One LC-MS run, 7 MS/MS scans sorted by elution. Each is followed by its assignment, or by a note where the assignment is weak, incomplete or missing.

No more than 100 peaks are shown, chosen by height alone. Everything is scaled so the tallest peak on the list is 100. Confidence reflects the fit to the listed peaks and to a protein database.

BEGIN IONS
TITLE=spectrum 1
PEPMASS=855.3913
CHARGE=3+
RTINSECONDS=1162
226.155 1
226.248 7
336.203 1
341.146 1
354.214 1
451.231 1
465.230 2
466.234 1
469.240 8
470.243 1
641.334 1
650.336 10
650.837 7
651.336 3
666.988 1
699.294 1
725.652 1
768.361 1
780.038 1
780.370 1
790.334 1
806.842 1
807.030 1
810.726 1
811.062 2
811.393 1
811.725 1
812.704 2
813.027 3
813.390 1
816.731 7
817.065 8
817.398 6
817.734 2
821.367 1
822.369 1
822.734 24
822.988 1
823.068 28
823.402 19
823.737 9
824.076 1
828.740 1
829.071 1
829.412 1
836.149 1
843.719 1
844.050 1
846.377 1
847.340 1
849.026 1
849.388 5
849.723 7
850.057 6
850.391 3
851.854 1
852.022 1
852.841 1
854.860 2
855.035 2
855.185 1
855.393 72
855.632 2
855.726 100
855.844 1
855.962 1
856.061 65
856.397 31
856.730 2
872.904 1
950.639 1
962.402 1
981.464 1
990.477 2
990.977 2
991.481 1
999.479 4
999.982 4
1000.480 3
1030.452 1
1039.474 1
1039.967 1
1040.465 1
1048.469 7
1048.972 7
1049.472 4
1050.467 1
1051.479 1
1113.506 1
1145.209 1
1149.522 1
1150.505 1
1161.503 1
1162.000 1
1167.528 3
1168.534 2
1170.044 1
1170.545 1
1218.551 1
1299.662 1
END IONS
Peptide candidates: {"KPQDPPSSSSSS(+79.97)PPRKPSGDGSSSK": "75%", "KPQDPPSSSSS(+79.97)SPPRKPSGDGSSSK": "5%"}
These differ only in where the modification sits.
Annotation for the first candidate: b2 = 226.155, b3-H2O = 336.203, int(PQD) = 341.146, b3 = 354.214, b4-H2O = 451.231, y5 = 465.230, y5 isotope = 466.234, b4 = 469.240, b4 isotope = 470.243, y13-H2O++ = 641.334, y13++ = 650.336, y13++ isotope = 650.837, y13++ 2nd isotope = 651.336, y9 = 821.367, y9 isotope = 822.369, parent-H3PO4+++ = 822.734, parent-H3PO4+++ isotope = 823.068, parent-H3PO4+++ 2nd isotope = 823.402, parent-H3PO4+++ 3rd isotope = 823.737, parent-H2O+++ = 849.388, parent-H2O+++ isotope = 849.723, parent-H2O+++ 2nd isotope = 850.057, parent-H2O+++ 3rd isotope = 850.391, parent+++ = 855.393, parent+++ isotope = 855.726, parent+++ 2nd isotope = 856.061, parent+++ 3rd isotope = 856.397, y21-H3PO4++ = 999.479, y21-H3PO4++ isotope = 999.982, y21-H3PO4++ 2nd isotope = 1000.480, y21++ = 1048.469, y21++ isotope = 1048.972, y21++ 2nd isotope = 1049.472, b22-H2O++ = 1113.506, y23-NH3++ = 1161.503, y23-NH3++ isotope = 1162.000, b12-H3PO4 = 1167.528, b12-H3PO4 isotope = 1168.534, y13 = 1299.662

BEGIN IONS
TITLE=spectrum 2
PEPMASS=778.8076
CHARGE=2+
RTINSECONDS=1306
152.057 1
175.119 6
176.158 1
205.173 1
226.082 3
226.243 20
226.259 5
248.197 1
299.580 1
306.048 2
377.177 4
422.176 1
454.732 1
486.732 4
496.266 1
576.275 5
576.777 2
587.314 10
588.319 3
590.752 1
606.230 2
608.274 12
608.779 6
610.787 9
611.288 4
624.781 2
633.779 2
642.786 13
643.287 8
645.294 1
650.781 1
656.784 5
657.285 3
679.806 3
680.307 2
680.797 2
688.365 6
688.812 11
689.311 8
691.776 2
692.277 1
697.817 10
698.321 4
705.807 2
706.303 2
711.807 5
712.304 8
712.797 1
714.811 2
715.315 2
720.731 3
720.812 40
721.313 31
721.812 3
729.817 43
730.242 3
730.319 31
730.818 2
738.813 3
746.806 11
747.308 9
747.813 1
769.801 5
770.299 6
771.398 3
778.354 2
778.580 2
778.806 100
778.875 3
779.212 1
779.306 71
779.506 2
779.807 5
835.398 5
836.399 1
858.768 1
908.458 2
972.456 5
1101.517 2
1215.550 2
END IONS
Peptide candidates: {"SSS(+79.97)NEHM(+15.99)TPISDR": "95%"}
Annotation: y1 = 175.119, y3 = 377.177, y8-CH4SO++ = 454.732, y8++ = 486.732, y10-CH4SO++ = 576.275, y10-CH4SO++ isotope = 576.777, y5 = 587.314, y5 isotope = 588.319, y10++ = 608.274, y10++ isotope = 608.779, y11-H3PO4++ = 642.786, y11-H3PO4++ isotope = 643.287, y6 = 688.365, y11++ = 691.776, y11++ isotope = 692.277, parent-H3PO4++ = 729.817, parent-H3PO4++ isotope = 730.319, parent-H3PO4++ 2nd isotope = 730.818, parent-CH4SO++ = 746.806, parent-CH4SO++ isotope = 747.308, parent-CH4SO++ 2nd isotope = 747.813, parent-H2O++ = 769.801, parent-NH3++ = 770.299, y7-CH4SO = 771.398, parent++ = 778.806, parent++ isotope = 779.306, parent++ 2nd isotope = 779.807, y7 = 835.398, y7 isotope = 836.399, y8-CH4SO = 908.458, y8 = 972.456, y10 = 1215.550

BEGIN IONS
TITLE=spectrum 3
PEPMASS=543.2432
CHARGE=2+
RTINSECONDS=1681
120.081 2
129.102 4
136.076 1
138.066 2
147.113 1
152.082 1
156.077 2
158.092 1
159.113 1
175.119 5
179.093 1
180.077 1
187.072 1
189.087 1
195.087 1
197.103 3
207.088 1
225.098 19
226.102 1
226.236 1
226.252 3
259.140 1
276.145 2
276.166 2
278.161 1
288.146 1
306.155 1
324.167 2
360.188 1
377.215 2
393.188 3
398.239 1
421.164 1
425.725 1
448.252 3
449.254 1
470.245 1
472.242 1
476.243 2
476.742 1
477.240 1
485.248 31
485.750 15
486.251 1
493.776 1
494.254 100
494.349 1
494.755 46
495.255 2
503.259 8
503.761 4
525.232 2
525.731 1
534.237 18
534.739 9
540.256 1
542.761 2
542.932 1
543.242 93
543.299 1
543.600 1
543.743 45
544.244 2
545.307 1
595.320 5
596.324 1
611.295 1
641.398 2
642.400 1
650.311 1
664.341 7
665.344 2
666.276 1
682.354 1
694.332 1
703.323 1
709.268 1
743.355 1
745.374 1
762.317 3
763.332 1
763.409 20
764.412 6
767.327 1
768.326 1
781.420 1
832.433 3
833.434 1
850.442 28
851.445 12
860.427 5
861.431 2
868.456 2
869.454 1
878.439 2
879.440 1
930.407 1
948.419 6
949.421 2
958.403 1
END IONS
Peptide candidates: {"HSVS(+79.97)FATTR": "99%"}
Annotation: F immonium = 120.081, y1-NH3 = 158.092, y1 = 175.119, a2 = 197.103, b2-H2O = 207.088, b2 = 225.098, b2 isotope = 226.102, y2-NH3 = 259.140, y2 = 276.166, b3-H2O = 306.155, b3 = 324.167, y3-NH3 = 360.188, y3 = 377.215, b4-H3PO4 = 393.188, y8-H3PO4++ = 425.725, y4 = 448.252, y4 isotope = 449.254, parent-H3PO4++ = 494.254, parent-H3PO4++ isotope = 494.755, parent-H3PO4++ 2nd isotope = 495.255, parent-H2O++ = 534.237, parent-H2O++ isotope = 534.739, b5-H3PO4 = 540.256, parent++ = 543.242, parent++ isotope = 543.743, parent++ 2nd isotope = 544.244, y5 = 595.320, y5 isotope = 596.324, b6-H3PO4 = 611.295, y6-H3PO4 = 664.341, y6-H3PO4 isotope = 665.344, b6 = 709.268, y6 = 762.317, y7-H3PO4 = 763.409, y7-H3PO4 isotope = 764.412, y8-H3PO4 = 850.442, y8-H3PO4 isotope = 851.445, y8-H2O = 930.407, y8 = 948.419, y8 isotope = 949.421

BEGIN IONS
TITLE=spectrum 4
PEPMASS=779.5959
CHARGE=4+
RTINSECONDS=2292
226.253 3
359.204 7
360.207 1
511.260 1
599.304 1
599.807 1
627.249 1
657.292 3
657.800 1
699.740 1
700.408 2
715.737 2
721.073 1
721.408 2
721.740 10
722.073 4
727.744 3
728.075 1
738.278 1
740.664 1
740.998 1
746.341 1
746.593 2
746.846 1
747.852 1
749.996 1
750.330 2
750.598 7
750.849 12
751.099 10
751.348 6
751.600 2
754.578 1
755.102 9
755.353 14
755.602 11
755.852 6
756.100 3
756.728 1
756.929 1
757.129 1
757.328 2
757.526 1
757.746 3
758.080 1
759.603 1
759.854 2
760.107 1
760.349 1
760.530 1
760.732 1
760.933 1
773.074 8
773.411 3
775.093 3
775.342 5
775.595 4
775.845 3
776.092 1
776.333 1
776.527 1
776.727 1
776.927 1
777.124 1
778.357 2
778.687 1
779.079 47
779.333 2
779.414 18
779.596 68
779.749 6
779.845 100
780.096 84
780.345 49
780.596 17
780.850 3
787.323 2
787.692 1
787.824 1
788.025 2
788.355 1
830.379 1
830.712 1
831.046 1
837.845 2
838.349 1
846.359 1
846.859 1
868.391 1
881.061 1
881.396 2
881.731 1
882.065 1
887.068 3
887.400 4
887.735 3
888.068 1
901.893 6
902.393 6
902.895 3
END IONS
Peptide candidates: {"REEGGQEEEERDETKPSGGFLQST(+79.97)PSR": "85%", "REEGGQEEEERDETKPSGGFLQS(+79.97)TPSR": "15%"}
These differ only in where the modification sits.
Annotation for the first candidate: y3 = 359.204, y3 isotope = 360.207, y5 = 627.249, b6 = 657.292, y6-NH3 = 738.278, b20+++ = 749.996, b20+++ isotope = 750.330, parent-H3PO4++++ = 755.102, parent-H3PO4++++ isotope = 755.353, parent-H3PO4++++ 2nd isotope = 755.602, parent-H3PO4++++ 3rd isotope = 755.852, parent-H2O++++ = 775.093, parent-NH3++++ = 775.342, parent-NH3++++ isotope = 775.595, parent-NH3++++ 2nd isotope = 775.845, parent-NH3++++ 3rd isotope = 776.092, parent++++ = 779.596, parent++++ isotope = 779.845, parent++++ 2nd isotope = 780.096, parent++++ 3rd isotope = 780.345, b13++ = 787.323, b21+++ = 787.692, b13++ isotope = 787.824, b21+++ isotope = 788.025, b21+++ 2nd isotope = 788.355, b22+++ = 830.379, b22+++ isotope = 830.712, b22+++ 2nd isotope = 831.046, b14++ = 837.845, b14++ isotope = 838.349, y7 = 868.391, b15++ = 901.893, b15++ isotope = 902.393, b15++ 2nd isotope = 902.895

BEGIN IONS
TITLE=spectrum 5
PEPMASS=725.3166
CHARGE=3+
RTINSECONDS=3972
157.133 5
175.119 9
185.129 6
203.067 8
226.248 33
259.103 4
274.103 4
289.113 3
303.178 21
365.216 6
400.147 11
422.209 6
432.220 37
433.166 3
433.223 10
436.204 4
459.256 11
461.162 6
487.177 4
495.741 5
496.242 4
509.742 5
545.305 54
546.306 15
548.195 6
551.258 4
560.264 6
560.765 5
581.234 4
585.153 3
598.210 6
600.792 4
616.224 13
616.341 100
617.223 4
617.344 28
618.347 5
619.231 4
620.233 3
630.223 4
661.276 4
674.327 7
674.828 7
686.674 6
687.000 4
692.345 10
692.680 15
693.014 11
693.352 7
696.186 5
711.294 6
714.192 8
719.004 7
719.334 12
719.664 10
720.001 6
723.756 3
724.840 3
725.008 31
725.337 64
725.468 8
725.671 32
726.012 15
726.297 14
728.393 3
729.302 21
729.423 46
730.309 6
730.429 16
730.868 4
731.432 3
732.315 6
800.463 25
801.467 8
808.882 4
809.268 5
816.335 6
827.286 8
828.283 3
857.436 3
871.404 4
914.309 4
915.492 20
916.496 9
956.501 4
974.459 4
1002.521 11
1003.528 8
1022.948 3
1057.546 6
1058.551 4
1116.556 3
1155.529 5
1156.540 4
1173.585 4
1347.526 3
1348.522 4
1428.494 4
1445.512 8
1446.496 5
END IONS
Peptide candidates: {"SDS(+79.97)QSELSSGNSDALAIEQR": "85%", "SDSQS(+79.97)ELSSGNSDALAIEQR": "10%"}
These differ only in where the modification sits.
Annotation for the first candidate: int(AL-CO) = 157.133, y1 = 175.119, int(AL) = 185.129, b2 = 203.067, int(SGN) = 259.103, int(SDA) = 274.103, y2 = 303.178, y6++ = 365.216, b4-H3PO4 = 400.147, y3 = 432.220, y3 isotope = 433.223, b5-H3PO4 = 487.177, y4 = 545.305, y4 isotope = 546.306, b5 = 585.153, b6-H3PO4 = 616.224, y5 = 616.341, b6-H3PO4 isotope = 617.223, y5 isotope = 617.344, y5 2nd isotope = 618.347, y13++ = 674.327, y13++ isotope = 674.828, b6-H2O = 696.186, b6 = 714.192, b7-H3PO4 = 729.302, y6 = 729.423, b7-H3PO4 isotope = 730.309, y6 isotope = 730.429, y14++ = 730.868, y6 2nd isotope = 731.432, y7 = 800.463, y7 isotope = 801.467, b7-H2O = 809.268, b8-H3PO4 = 816.335, b7 = 827.286, b7 isotope = 828.283, b8 = 914.309, y8 = 915.492, y8 isotope = 916.496, y9 = 1002.521, y9 isotope = 1003.528, y10 = 1116.556, y11 = 1173.585, b14-H3PO4 = 1347.526, b14-H3PO4 isotope = 1348.522, b14-NH3 = 1428.494, b14 = 1445.512

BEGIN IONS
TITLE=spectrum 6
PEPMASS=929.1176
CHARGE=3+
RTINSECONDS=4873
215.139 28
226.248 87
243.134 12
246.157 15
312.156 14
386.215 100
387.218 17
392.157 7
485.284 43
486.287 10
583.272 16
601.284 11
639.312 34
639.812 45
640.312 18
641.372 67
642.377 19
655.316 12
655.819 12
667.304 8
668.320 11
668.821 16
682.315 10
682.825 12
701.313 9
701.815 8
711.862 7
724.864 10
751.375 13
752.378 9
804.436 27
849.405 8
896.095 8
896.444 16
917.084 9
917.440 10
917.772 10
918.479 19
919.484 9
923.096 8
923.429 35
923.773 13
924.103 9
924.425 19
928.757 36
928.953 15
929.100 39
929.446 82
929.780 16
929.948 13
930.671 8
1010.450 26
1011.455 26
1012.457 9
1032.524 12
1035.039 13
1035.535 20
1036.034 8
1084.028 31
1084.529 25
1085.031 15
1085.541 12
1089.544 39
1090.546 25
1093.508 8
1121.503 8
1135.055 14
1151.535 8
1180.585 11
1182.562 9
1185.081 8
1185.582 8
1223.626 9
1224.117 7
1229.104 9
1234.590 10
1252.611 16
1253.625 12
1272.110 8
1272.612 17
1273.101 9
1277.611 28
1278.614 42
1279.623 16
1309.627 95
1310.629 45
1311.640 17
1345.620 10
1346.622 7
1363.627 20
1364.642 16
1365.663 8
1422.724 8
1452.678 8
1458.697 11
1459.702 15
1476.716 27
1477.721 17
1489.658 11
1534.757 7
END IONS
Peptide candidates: {"ELSSTTPNRS(+79.97)PLIGYGNNYGVVPNR": "99%"}
Annotation: a2 = 215.139, b2 = 243.134, b3-H2O = 312.156, y3 = 386.215, y3 isotope = 387.218, int(NNY) = 392.157, y4 = 485.284, y4 isotope = 486.287, b6-H2O = 601.284, y6 = 641.372, y6 isotope = 642.377, y12++ = 655.316, y12++ isotope = 655.819, b12++ = 682.315, y13++ = 711.862, y7 = 804.436, y8 = 918.479, y8 isotope = 919.484, y9 = 1032.524, y19-H3PO4++ = 1035.039, y19-H3PO4++ isotope = 1035.535, y19-H3PO4++ 2nd isotope = 1036.034, y19++ = 1084.028, y19++ isotope = 1084.529, y19++ 2nd isotope = 1085.031, y19++ 3rd isotope = 1085.541, y10 = 1089.544, y10 isotope = 1090.546, y21++ = 1185.081, y21++ isotope = 1185.582, y11 = 1252.611, y11 isotope = 1253.625, y23++ = 1272.110, y23++ isotope = 1272.612, y12 = 1309.627, y12 isotope = 1310.629, y12 2nd isotope = 1311.640, b12-H2O = 1345.620, b12-H2O isotope = 1346.622, b12 = 1363.627, b12 isotope = 1364.642, y13 = 1422.724, b13-H2O = 1458.697, b13-NH3 = 1459.702, b13 = 1476.716, b13 isotope = 1477.721

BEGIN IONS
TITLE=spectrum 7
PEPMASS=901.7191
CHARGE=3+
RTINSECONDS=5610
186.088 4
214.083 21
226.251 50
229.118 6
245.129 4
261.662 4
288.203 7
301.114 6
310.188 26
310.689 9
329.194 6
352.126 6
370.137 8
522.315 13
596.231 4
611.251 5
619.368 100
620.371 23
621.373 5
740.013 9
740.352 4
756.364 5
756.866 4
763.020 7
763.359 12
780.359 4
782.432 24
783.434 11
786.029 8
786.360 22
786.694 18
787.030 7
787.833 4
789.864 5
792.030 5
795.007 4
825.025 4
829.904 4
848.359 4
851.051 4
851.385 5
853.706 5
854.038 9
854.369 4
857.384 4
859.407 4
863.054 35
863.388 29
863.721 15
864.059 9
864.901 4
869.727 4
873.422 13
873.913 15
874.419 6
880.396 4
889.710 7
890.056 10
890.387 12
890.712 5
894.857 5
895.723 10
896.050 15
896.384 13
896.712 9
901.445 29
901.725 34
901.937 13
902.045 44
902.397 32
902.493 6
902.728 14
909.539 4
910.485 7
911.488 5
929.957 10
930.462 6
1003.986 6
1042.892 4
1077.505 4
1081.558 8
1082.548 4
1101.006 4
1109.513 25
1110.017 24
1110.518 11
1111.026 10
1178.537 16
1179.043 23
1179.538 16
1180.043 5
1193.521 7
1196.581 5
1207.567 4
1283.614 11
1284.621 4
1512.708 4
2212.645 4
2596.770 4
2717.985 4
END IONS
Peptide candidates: {"GSSSS(+79.97)PDM(+15.99)ISFDLSDGNQYPPHLR": "50%", "GSS(+79.97)SSPDM(+15.99)ISFDLSDGNQYPPHLR": "20%", "GS(+79.97)SSSPDM(+15.99)ISFDLSDGNQYPPHLR": "15%", "GSSS(+79.97)SPDM(+15.99)ISFDLSDGNQYPPHLR": "10%"}
These differ only in where the modification sits.
Annotation for the first candidate: b3-H2O = 214.083, int(DL) = 229.118, y4++ = 261.662, y2 = 288.203, b4-H2O = 301.114, y5++ = 310.188, y5++ isotope = 310.689, y4 = 522.315, y5 = 619.368, y5 isotope = 620.371, y5 2nd isotope = 621.373, y13++ = 756.364, y13++ isotope = 756.866, y6 = 782.432, y6 isotope = 783.434, y14++ = 829.904, y22+++ = 853.706, y22+++ isotope = 854.038, y22+++ 2nd isotope = 854.369, y15-NH3++ = 864.901, y15++ = 873.422, parent-H2O+++ = 895.723, parent-H2O+++ isotope = 896.050, parent-H2O+++ 2nd isotope = 896.384, parent-H2O+++ 3rd isotope = 896.712, y7 = 910.485, y7 isotope = 911.488, y16++ = 929.957, y16++ isotope = 930.462, y9 = 1081.558, y19-NH3++ = 1101.006, y19++ = 1109.513, y19++ isotope = 1110.017, y19++ 2nd isotope = 1110.518, y19++ 3rd isotope = 1111.026, y10 = 1196.581, y11 = 1283.614, y11 isotope = 1284.621

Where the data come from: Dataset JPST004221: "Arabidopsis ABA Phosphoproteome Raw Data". Origin (species): Arabidopsis thaliana. Sample conditions: strain: Col-0; genotype: wild type; material: shoot; treatment: abscisic acid (ABA); dose: 50 µM; time: 90 min; extract: phosphopeptide enrichment (HAMMOC). Protease used: trypsin. Which instrument and fragmentation? Q Exactive and HCD.